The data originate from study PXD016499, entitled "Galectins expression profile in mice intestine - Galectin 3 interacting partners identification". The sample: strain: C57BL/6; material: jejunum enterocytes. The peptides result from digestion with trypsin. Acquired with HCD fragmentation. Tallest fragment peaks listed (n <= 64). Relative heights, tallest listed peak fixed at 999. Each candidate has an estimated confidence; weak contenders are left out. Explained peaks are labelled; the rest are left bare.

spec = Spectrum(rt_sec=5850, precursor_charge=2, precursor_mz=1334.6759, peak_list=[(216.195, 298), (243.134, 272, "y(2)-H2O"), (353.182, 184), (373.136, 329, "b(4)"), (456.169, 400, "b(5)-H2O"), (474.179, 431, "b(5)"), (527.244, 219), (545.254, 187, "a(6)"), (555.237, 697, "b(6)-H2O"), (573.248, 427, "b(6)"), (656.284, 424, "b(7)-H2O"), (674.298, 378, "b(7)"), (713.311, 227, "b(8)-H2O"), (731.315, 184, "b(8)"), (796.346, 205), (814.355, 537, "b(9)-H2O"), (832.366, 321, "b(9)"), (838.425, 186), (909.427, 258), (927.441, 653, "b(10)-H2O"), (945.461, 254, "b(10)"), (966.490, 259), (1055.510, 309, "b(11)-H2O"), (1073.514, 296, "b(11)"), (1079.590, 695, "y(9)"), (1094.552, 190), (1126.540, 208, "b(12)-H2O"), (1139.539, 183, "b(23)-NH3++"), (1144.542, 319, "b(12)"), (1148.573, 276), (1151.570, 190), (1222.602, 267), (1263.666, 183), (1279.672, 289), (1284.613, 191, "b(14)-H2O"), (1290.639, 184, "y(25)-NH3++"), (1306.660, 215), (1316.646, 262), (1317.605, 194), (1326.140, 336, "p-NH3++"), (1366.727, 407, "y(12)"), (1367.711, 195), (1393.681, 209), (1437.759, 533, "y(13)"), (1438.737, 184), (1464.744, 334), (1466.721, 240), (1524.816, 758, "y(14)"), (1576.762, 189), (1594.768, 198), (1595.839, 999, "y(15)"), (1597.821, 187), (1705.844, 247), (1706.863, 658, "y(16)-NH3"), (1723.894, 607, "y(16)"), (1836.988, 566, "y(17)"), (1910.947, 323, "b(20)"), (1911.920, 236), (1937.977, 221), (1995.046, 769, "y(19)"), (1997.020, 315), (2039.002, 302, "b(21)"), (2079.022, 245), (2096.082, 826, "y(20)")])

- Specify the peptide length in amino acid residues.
  Residues: 26.

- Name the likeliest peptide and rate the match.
  AGEDTVTGTLQASASSIHALQQQLEL
Match confidence: near certain, 99%